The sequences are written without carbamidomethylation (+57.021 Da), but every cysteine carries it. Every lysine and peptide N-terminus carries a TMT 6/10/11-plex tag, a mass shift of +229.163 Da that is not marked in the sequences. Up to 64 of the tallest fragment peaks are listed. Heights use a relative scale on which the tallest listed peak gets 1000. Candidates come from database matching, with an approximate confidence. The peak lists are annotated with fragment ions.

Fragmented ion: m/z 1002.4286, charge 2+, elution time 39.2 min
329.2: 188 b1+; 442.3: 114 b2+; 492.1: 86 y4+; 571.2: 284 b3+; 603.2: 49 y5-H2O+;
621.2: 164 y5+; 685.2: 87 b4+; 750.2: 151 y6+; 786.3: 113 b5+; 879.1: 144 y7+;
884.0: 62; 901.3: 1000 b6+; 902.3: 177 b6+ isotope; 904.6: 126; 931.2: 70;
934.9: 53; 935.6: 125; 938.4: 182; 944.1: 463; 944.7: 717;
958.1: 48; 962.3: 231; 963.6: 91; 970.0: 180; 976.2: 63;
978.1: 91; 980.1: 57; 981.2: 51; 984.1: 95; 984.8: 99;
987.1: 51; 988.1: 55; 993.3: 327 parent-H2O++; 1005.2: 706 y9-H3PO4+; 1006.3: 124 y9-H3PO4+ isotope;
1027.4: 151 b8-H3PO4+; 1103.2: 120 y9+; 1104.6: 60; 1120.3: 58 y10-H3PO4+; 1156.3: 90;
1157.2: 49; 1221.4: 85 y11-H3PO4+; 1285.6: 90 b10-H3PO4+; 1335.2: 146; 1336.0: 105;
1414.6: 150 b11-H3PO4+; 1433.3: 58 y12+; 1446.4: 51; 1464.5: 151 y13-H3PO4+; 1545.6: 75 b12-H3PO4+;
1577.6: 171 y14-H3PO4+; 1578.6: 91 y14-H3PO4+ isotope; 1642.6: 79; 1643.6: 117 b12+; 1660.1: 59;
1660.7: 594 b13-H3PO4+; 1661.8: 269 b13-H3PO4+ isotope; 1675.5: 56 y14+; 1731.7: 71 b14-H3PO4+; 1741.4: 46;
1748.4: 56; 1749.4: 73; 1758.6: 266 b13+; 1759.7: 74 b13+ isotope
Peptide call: VIENTDGS(ph)EEEMDAR
ID confidence: firm, 99%
Precursor error: +1.6 ppm; Intensity explained: 63%; Bond coverage: 12 of 14; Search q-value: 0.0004; From protein: Myosin-11 (Myh11, O08638); Location: 1947-1961; Precursor neutral mass: 2002.843 Da

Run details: The sample was prepared from Mus musculus. Conditions of this sample: strain: Collaborative Cross strains (mixed in multiplex); material: liver; treatment: fasted 6 hours; extract: Fe-NTA phosphopeptide enrichment; multiplexed samples: male and female mice of 58 Collaborative Cross strains plus pooled reference. Digestion enzyme: trypsin. Fragmentation mode: CID. Fragment tolerance: 0.5 m/z.